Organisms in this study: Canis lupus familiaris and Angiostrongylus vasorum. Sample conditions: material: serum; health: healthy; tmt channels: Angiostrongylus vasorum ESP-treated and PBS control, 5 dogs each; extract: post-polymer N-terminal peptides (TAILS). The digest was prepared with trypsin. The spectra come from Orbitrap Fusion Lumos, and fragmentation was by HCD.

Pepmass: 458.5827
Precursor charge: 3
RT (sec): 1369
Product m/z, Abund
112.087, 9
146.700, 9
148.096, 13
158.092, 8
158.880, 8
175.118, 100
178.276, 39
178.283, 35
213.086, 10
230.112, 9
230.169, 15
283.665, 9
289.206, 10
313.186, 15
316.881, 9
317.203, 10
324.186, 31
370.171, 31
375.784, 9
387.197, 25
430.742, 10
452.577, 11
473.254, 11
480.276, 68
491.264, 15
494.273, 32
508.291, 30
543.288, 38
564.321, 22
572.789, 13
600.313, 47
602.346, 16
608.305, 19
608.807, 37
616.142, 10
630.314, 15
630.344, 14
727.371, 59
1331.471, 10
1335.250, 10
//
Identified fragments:
- 175.118: y1
- 727.371: y7
- 600.313: b10^2
- 543.288: y5
- 494.273: b8^2
- 324.186: b4^2
- 370.171: y3-NH3
- 387.197: y3
- 630.314: y6
- 491.264: b3
- 230.169: tag ion
- 630.344: b4-NH3
- 452.577: parent-H2O^3
- 473.254: b3-H2O
- 289.206: a1
- 317.203: b1
- 213.086: internal-PD
- 112.087: imm. R-NH3
- 158.092: y1-NH3
Interpretation: [+229.1629]-SSSRPSGVPDR
Confidence: 99%
Mods: a TMT 6/10/11-plex tag on the N-terminus
Molecular formula: C53[13C]4H97N18[15N]O20
Monoisotopic mass: 1372.7262 Da
Share of listed intensity explained: 55%
Backbone bonds with an ion: 7 of 10
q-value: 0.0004
Observed mass: 1372.726 Da
Cleavage: one end was not made by the enzyme